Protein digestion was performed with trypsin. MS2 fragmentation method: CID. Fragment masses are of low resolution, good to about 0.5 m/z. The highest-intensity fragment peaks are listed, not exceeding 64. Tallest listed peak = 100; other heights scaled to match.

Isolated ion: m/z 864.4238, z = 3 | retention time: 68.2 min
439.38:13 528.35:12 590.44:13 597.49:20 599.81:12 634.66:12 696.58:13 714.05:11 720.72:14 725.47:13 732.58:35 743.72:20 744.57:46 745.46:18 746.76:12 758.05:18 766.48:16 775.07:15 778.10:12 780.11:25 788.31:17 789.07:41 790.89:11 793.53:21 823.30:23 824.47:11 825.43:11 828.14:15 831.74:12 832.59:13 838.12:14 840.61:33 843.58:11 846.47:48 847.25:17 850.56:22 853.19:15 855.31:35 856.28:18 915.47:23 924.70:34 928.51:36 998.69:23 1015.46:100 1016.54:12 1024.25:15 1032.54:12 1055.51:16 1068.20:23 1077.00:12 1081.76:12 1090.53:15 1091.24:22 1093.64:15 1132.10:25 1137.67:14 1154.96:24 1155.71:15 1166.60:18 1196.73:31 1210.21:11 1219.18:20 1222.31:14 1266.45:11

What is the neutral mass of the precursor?
In daltons, 2590.250, from (m/z − 1.00728) × 3.

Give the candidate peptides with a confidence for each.
AQEQAQAIEK[+8.0142]DENISALM[+15.9949]NAEQK[+8.0142] [almost certain, 99%]

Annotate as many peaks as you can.
597.49 = y5, 744.57 = y6, 928.51 = y8, 1015.46 = y9, 1032.54 = y18++, 1068.20 = y19++, 1132.10 = y20++, 1196.73 = y21++, 528.35 = b5, 840.61 = b8, 732.58 = b13++, 789.07 = b14++, 832.59 = b15++, 924.70 = b17++, 1219.18 = b22++, 439.38 = b4-H2O, 745.46 = y6 13C, 1016.54 = y9 13C